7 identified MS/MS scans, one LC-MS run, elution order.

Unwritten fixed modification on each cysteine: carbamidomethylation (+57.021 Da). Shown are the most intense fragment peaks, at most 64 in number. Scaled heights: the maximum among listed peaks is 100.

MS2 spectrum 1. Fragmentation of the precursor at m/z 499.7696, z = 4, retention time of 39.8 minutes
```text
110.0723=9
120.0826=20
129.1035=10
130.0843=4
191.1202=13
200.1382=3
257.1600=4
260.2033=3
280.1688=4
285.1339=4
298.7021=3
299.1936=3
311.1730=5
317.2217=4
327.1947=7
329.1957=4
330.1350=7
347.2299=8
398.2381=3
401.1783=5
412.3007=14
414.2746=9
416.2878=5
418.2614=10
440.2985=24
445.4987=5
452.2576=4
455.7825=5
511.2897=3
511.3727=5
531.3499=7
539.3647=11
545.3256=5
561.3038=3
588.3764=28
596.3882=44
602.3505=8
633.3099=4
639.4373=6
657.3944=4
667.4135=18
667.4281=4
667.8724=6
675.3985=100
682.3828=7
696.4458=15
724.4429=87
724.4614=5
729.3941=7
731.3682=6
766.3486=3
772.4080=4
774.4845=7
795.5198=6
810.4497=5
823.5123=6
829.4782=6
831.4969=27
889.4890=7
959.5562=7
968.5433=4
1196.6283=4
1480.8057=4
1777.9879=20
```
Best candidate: AFPTVFHSSLVQHEVVAK (probable)
Elemental formula: C93H142N24O25
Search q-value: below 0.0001
Fragment annotation:
```text
110.0723=9 <Imm-H>
120.0826=20 <Imm-F>
129.1035=10 <y1-H2O+>
130.0843=4 <y1-NH3+>
191.1202=13 <a2+>
200.1382=3 <y2-H2O+>
257.1600=4 <unknown>
260.2033=3 <unknown>
280.1688=4 <unknown>
285.1339=4 <unknown>
298.7021=3 <unknown>
299.1936=3 <unknown>
311.1730=5 <unknown>
317.2217=4 <y3+>
327.1947=7 <unknown>
329.1957=4 <unknown>
330.1350=7 <unknown>
347.2299=8 <unknown>
398.2381=3 <unknown>
401.1783=5 <unknown>
412.3007=14 <unknown>
414.2746=9 <unknown>
416.2878=5 <y4+>
418.2614=10 <unknown>
440.2985=24 <unknown>
445.4987=5 <unknown>
452.2576=4 <unknown>
455.7825=5 <unknown>
511.2897=3 <unknown>
511.3727=5 <unknown>
531.3499=7 <unknown>
539.3647=11 <unknown>
545.3256=5 <y5+>
561.3038=3 <unknown>
588.3764=28 <unknown>
596.3882=44 <unknown>
602.3505=8 <unknown>
633.3099=4 <unknown>
639.4373=6 <unknown>
657.3944=4 <unknown>
667.4135=18 <unknown>
667.4281=4 <unknown>
667.8724=6 <unknown>
675.3985=100 <unknown>
682.3828=7 <y6+>
696.4458=15 <unknown>
724.4429=87 <unknown>
724.4614=5 <unknown>
729.3941=7 <unknown>
731.3682=6 <unknown>
766.3486=3 <unknown>
772.4080=4 <unknown>
774.4845=7 <unknown>
795.5198=6 <unknown>
810.4497=5 <y7+>
823.5123=6 <unknown>
829.4782=6 <unknown>
831.4969=27 <unknown>
889.4890=7 <y16++>
959.5562=7 <unknown>
968.5433=4 <unknown>
1196.6283=4 <unknown>
1480.8057=4 <y13+>
1777.9879=20 <y16+>
```
Looks chimeric with: RVAIVGAGVSGLASIK, 3+, precursor 499.97. Ions: y3+ 347.2299, b4+ 440.2985, y5+ 531.3499, y6+ 588.3764, b6+ 596.3882, b7+ 667.4281, y9+ 831.4969, y11+ 959.5562

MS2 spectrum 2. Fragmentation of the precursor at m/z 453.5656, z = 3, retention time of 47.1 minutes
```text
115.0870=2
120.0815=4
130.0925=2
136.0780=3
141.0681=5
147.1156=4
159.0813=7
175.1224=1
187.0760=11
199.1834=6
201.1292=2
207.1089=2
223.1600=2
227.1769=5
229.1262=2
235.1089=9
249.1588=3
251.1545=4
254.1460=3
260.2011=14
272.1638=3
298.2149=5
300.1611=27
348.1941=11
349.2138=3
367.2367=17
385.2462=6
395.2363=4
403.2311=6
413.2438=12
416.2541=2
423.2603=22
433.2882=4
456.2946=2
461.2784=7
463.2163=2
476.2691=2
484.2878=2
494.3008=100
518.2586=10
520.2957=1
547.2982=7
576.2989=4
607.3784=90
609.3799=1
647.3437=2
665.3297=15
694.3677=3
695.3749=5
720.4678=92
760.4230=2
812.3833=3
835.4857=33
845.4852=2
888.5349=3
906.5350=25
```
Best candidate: HIPGAAFFDIDR (probable)
Elemental formula: C63H91N17O17
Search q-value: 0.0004
Fragment annotation:
```text
115.0870=2 <unknown>
120.0815=4 <Imm-F>
130.0925=2 <unknown>
136.0780=3 <unknown>
141.0681=5 <unknown>
147.1156=4 <unknown>
159.0813=7 <unknown>
175.1224=1 <y1+>
187.0760=11 <unknown>
199.1834=6 <unknown>
201.1292=2 <unknown>
207.1089=2 <unknown>
223.1600=2 <unknown>
227.1769=5 <unknown>
229.1262=2 <unknown>
235.1089=9 <unknown>
249.1588=3 <unknown>
251.1545=4 <b2+>
254.1460=3 <unknown>
260.2011=14 <unknown>
272.1638=3 <unknown>
298.2149=5 <unknown>
300.1611=27 <unknown>
348.1941=11 <unknown>
349.2138=3 <unknown>
367.2367=17 <unknown>
385.2462=6 <unknown>
395.2363=4 <unknown>
403.2311=6 <y3+>
413.2438=12 <unknown>
416.2541=2 <unknown>
423.2603=22 <unknown>
433.2882=4 <unknown>
456.2946=2 <unknown>
461.2784=7 <unknown>
463.2163=2 <unknown>
476.2691=2 <b5+>
484.2878=2 <unknown>
494.3008=100 <unknown>
518.2586=10 <y4+>
520.2957=1 <unknown>
547.2982=7 <b6+>
576.2989=4 <unknown>
607.3784=90 <unknown>
609.3799=1 <unknown>
647.3437=2 <unknown>
665.3297=15 <y5+>
694.3677=3 <b7+>
695.3749=5 <unknown>
720.4678=92 <unknown>
760.4230=2 <unknown>
812.3833=3 <y6+>
835.4857=33 <unknown>
845.4852=2 <unknown>
888.5349=3 <unknown>
906.5350=25 <unknown>
```

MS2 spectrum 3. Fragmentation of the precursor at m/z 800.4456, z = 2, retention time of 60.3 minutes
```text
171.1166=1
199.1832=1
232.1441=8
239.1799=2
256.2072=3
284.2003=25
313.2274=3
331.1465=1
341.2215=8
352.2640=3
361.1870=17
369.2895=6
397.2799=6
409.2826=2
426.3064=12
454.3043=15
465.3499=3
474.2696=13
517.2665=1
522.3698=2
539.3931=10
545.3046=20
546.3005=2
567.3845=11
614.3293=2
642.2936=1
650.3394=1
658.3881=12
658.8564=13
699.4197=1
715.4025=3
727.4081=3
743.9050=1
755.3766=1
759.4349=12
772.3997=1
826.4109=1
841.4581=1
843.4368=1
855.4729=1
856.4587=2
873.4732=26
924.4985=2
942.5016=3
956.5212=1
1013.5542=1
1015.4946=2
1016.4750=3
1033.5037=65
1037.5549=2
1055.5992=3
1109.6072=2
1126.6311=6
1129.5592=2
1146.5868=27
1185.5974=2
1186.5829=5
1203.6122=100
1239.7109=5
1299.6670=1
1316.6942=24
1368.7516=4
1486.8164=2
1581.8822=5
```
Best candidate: LGILGLCNTLAIEGR (confident)
Elemental formula: C69H122N20O21S
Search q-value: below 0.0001
Fragment annotation:
```text
171.1166=1 <unknown>
199.1832=1 <unknown>
232.1441=8 <y2+>
239.1799=2 <unknown>
256.2072=3 <unknown>
284.2003=25 <b3+>
313.2274=3 <unknown>
331.1465=1 <unknown>
341.2215=8 <unknown>
352.2640=3 <unknown>
361.1870=17 <y3+>
369.2895=6 <unknown>
397.2799=6 <b4+>
409.2826=2 <unknown>
426.3064=12 <a5+>
454.3043=15 <b5+>
465.3499=3 <unknown>
474.2696=13 <y4+>
517.2665=1 <y9++>
522.3698=2 <unknown>
539.3931=10 <a6+>
545.3046=20 <y5+>
546.3005=2 <unknown>
567.3845=11 <b6+>
614.3293=2 <unknown>
642.2936=1 <unknown>
650.3394=1 <y12-NH3++>
658.3881=12 <y6+>
658.8564=13 <y12++>
699.4197=1 <a7+>
715.4025=3 <y13++>
727.4081=3 <b7+>
743.9050=1 <y14++>
755.3766=1 <unknown>
759.4349=12 <y7+>
772.3997=1 <unknown>
826.4109=1 <unknown>
841.4581=1 <b8+>
843.4368=1 <unknown>
855.4729=1 <y8-H2O+>
856.4587=2 <y8-NH3+>
873.4732=26 <y8+>
924.4985=2 <b9-H2O+>
942.5016=3 <b9+>
956.5212=1 <unknown>
1013.5542=1 <unknown>
1015.4946=2 <y9-H2O+>
1016.4750=3 <y9-NH3+>
1033.5037=65 <y9+>
1037.5549=2 <unknown>
1055.5992=3 <b10+>
1109.6072=2 <b11-NH3+>
1126.6311=6 <b11+>
1129.5592=2 <y10-NH3+>
1146.5868=27 <y10+>
1185.5974=2 <y11-H2O+>
1186.5829=5 <y11-NH3+>
1203.6122=100 <y11+>
1239.7109=5 <b12+>
1299.6670=1 <y12-NH3+>
1316.6942=24 <y12+>
1368.7516=4 <b13+>
1486.8164=2 <y14+>
1581.8822=5 <unknown>
```

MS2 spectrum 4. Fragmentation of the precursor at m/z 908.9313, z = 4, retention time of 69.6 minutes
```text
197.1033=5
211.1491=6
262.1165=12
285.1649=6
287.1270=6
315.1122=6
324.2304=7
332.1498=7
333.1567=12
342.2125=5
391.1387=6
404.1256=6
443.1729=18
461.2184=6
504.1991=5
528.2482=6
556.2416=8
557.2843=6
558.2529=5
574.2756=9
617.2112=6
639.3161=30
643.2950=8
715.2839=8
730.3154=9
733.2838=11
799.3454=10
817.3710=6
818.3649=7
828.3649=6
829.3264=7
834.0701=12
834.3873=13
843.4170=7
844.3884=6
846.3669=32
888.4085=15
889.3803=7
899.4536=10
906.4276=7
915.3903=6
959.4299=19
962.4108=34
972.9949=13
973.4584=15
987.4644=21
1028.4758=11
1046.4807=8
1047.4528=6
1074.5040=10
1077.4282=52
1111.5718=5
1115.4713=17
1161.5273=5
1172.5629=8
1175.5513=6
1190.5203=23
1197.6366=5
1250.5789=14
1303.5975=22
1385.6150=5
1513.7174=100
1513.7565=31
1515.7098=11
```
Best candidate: VNECTEILSSPGCQIFNAVPILIDYCPGSHNK (probable)
Elemental formula: C157H246N42O51S3
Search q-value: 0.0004
Fragment annotation:
```text
197.1033=5 <unknown>
211.1491=6 <unknown>
262.1165=12 <int. FN>
285.1649=6 <unknown>
287.1270=6 <unknown>
315.1122=6 <int. PGC>
324.2304=7 <unknown>
332.1498=7 <unknown>
333.1567=12 <int. FNA>
342.2125=5 <unknown>
391.1387=6 <unknown>
404.1256=6 <unknown>
443.1729=18 <unknown>
461.2184=6 <unknown>
504.1991=5 <unknown>
528.2482=6 <unknown>
556.2416=8 <unknown>
557.2843=6 <unknown>
558.2529=5 <unknown>
574.2756=9 <unknown>
617.2112=6 <unknown>
639.3161=30 <y6+>
643.2950=8 <y11-H2O++>
715.2839=8 <b6-H2O+>
730.3154=9 <unknown>
733.2838=11 <b6+>
799.3454=10 <y7+>
817.3710=6 <unknown>
818.3649=7 <a7+>
828.3649=6 <b7-H2O+>
829.3264=7 <b7-NH3+>
834.0701=12 <y22+++>
834.3873=13 <unknown>
843.4170=7 <unknown>
844.3884=6 <unknown>
846.3669=32 <b7+>
888.4085=15 <unknown>
889.3803=7 <unknown>
899.4536=10 <y16++>
906.4276=7 <unknown>
915.3903=6 <unknown>
959.4299=19 <unknown>
962.4108=34 <y8+>
972.9949=13 <y17++>
973.4584=15 <unknown>
987.4644=21 <unknown>
1028.4758=11 <b9-H2O+>
1046.4807=8 <b9+>
1047.4528=6 <unknown>
1074.5040=10 <unknown>
1077.4282=52 <y9+>
1111.5718=5 <unknown>
1115.4713=17 <unknown>
1161.5273=5 <unknown>
1172.5629=8 <unknown>
1175.5513=6 <unknown>
1190.5203=23 <y10+>
1197.6366=5 <unknown>
1250.5789=14 <unknown>
1303.5975=22 <y11+>
1385.6150=5 <unknown>
1513.7174=100 <unknown>
1513.7565=31 <y13+>
1515.7098=11 <unknown>
```

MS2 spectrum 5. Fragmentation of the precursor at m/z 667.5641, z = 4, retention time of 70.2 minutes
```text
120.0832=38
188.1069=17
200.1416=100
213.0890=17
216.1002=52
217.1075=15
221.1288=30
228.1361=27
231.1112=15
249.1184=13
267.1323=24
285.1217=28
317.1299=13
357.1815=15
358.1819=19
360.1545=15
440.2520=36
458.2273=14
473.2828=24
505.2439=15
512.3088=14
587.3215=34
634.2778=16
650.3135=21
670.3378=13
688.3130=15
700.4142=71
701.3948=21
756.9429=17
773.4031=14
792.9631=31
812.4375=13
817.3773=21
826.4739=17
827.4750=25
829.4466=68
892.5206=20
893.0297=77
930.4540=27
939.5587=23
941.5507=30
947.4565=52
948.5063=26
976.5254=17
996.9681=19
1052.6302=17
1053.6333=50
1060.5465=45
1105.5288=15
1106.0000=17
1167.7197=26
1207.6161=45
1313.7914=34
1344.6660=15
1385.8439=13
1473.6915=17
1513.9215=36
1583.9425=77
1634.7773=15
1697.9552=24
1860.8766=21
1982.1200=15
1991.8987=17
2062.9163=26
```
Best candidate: NIETFAMNICEHFLSSFNHVTR (confident)
Elemental formula: C117H175N33O35S2
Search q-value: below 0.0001
Fragment annotation:
```text
120.0832=38 <Imm-F>
188.1069=17 <unknown>
200.1416=100 <a2+>
213.0890=17 <unknown>
216.1002=52 <unknown>
217.1075=15 <unknown>
221.1288=30 <unknown>
228.1361=27 <b2+>
231.1112=15 <unknown>
249.1184=13 <unknown>
267.1323=24 <unknown>
285.1217=28 <unknown>
317.1299=13 <unknown>
357.1815=15 <b3+>
358.1819=19 <unknown>
360.1545=15 <unknown>
440.2520=36 <unknown>
458.2273=14 <b4+>
473.2828=24 <unknown>
505.2439=15 <unknown>
512.3088=14 <unknown>
587.3215=34 <unknown>
634.2778=16 <unknown>
650.3135=21 <unknown>
670.3378=13 <unknown>
688.3130=15 <y17+++>
700.4142=71 <unknown>
701.3948=21 <unknown>
756.9429=17 <unknown>
773.4031=14 <y6+>
792.9631=31 <unknown>
812.4375=13 <unknown>
817.3773=21 <y13++>
826.4739=17 <unknown>
827.4750=25 <unknown>
829.4466=68 <unknown>
892.5206=20 <unknown>
893.0297=77 <unknown>
930.4540=27 <y8-NH3+>
939.5587=23 <unknown>
941.5507=30 <unknown>
947.4565=52 <y8+>
948.5063=26 <unknown>
976.5254=17 <unknown>
996.9681=19 <unknown>
1052.6302=17 <unknown>
1053.6333=50 <unknown>
1060.5465=45 <y9+>
1105.5288=15 <y18++>
1106.0000=17 <unknown>
1167.7197=26 <unknown>
1207.6161=45 <y10+>
1313.7914=34 <unknown>
1344.6660=15 <y11+>
1385.8439=13 <unknown>
1473.6915=17 <unknown>
1513.9215=36 <unknown>
1583.9425=77 <unknown>
1634.7773=15 <unknown>
1697.9552=24 <unknown>
1860.8766=21 <y15+>
1982.1200=15 <unknown>
1991.8987=17 <y16+>
2062.9163=26 <unknown>
```

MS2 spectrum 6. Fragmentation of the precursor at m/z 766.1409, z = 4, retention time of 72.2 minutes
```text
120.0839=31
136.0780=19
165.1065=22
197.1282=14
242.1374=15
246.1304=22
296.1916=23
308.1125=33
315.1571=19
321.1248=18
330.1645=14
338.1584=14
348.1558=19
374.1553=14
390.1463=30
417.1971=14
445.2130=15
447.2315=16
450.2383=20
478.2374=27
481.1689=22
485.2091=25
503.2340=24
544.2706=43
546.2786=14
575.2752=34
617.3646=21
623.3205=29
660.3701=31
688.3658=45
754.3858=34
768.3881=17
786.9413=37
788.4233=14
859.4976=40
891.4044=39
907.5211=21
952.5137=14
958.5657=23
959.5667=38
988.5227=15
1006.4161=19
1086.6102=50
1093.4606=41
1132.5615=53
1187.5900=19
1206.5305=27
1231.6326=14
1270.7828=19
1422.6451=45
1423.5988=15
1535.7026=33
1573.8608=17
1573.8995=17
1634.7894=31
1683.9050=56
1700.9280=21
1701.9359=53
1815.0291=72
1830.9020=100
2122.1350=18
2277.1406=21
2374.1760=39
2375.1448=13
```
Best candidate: YSGGLPLPPSYVPVVLSELSDHMTFAER (probable)
Elemental formula: C140H213N33O42S
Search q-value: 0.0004
Fragment annotation:
```text
120.0839=31 <unknown>
136.0780=19 <Imm-Y>
165.1065=22 <unknown>
197.1282=14 <unknown>
242.1374=15 <unknown>
246.1304=22 <unknown>
296.1916=23 <unknown>
308.1125=33 <unknown>
315.1571=19 <unknown>
321.1248=18 <unknown>
330.1645=14 <int. LSE>
338.1584=14 <unknown>
348.1558=19 <int. PSY>
374.1553=14 <unknown>
390.1463=30 <unknown>
417.1971=14 <int. SELS>
445.2130=15 <unknown>
447.2315=16 <unknown>
450.2383=20 <unknown>
478.2374=27 <b5+>
481.1689=22 <unknown>
485.2091=25 <unknown>
503.2340=24 <unknown>
544.2706=43 <unknown>
546.2786=14 <unknown>
575.2752=34 <b6+>
617.3646=21 <unknown>
623.3205=29 <y5+>
660.3701=31 <a7+>
688.3658=45 <b7+>
754.3858=34 <unknown>
768.3881=17 <unknown>
786.9413=37 <unknown>
788.4233=14 <unknown>
859.4976=40 <unknown>
891.4044=39 <y7+>
907.5211=21 <unknown>
952.5137=14 <unknown>
958.5657=23 <unknown>
959.5667=38 <unknown>
988.5227=15 <unknown>
1006.4161=19 <unknown>
1086.6102=50 <unknown>
1093.4606=41 <y9+>
1132.5615=53 <b11+>
1187.5900=19 <y21++>
1206.5305=27 <unknown>
1231.6326=14 <b12+>
1270.7828=19 <unknown>
1422.6451=45 <y12+>
1423.5988=15 <unknown>
1535.7026=33 <y13+>
1573.8608=17 <unknown>
1573.8995=17 <unknown>
1634.7894=31 <y14+>
1683.9050=56 <unknown>
1700.9280=21 <unknown>
1701.9359=53 <unknown>
1815.0291=72 <unknown>
1830.9020=100 <y16+>
2122.1350=18 <unknown>
2277.1406=21 <y20+>
2374.1760=39 <y21+>
2375.1448=13 <unknown>
```

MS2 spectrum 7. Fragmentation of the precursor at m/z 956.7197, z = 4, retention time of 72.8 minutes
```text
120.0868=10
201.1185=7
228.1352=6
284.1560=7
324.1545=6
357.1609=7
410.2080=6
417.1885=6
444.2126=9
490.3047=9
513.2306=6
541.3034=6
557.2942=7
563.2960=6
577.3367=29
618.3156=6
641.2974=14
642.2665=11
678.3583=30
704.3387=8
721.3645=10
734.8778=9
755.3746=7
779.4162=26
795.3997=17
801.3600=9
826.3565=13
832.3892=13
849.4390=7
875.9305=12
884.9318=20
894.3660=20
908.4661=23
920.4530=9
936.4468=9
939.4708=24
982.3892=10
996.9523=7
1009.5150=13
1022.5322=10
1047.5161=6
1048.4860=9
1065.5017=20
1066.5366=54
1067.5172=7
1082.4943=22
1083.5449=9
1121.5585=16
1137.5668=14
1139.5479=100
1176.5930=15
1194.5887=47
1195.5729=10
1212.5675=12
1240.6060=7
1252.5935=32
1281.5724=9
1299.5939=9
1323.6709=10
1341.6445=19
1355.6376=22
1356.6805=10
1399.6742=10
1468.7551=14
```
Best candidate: QVNHIEQSEFSLENLASTINDLFGAGTETTSTTLR (confident)
Elemental formula: C163H259N45O61
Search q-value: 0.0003
Fragment annotation:
```text
120.0868=10 <unknown>
201.1185=7 <unknown>
228.1352=6 <b2+>
284.1560=7 <unknown>
324.1545=6 <unknown>
357.1609=7 <unknown>
410.2080=6 <unknown>
417.1885=6 <unknown>
444.2126=9 <unknown>
490.3047=9 <y4+>
513.2306=6 <unknown>
541.3034=6 <unknown>
557.2942=7 <unknown>
563.2960=6 <unknown>
577.3367=29 <y5+>
618.3156=6 <unknown>
641.2974=14 <b11-H2O++>
642.2665=11 <unknown>
678.3583=30 <unknown>
704.3387=8 <b6-NH3+>
721.3645=10 <b6+>
734.8778=9 <unknown>
755.3746=7 <unknown>
779.4162=26 <y7+>
795.3997=17 <unknown>
801.3600=9 <unknown>
826.3565=13 <unknown>
832.3892=13 <b7-NH3+>
849.4390=7 <unknown>
875.9305=12 <b15-H2O++>
884.9318=20 <b15++>
894.3660=20 <unknown>
908.4661=23 <y8+>
920.4530=9 <b16++>
936.4468=9 <b8+>
939.4708=24 <unknown>
982.3892=10 <unknown>
996.9523=7 <unknown>
1009.5150=13 <y9+>
1022.5322=10 <unknown>
1047.5161=6 <unknown>
1048.4860=9 <b9-NH3+>
1065.5017=20 <b9+>
1066.5366=54 <y10+>
1067.5172=7 <unknown>
1082.4943=22 <unknown>
1083.5449=9 <unknown>
1121.5585=16 <unknown>
1137.5668=14 <y11+>
1139.5479=100 <unknown>
1176.5930=15 <y12-H2O+>
1194.5887=47 <y12+>
1195.5729=10 <unknown>
1212.5675=12 <b10+>
1240.6060=7 <unknown>
1252.5935=32 <unknown>
1281.5724=9 <b11-H2O+>
1299.5939=9 <b11+>
1323.6709=10 <y13-H2O+>
1341.6445=19 <y13+>
1355.6376=22 <unknown>
1356.6805=10 <unknown>
1399.6742=10 <b26-NH3++>
1468.7551=14 <unknown>
```

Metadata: For digestion, trypsin was used.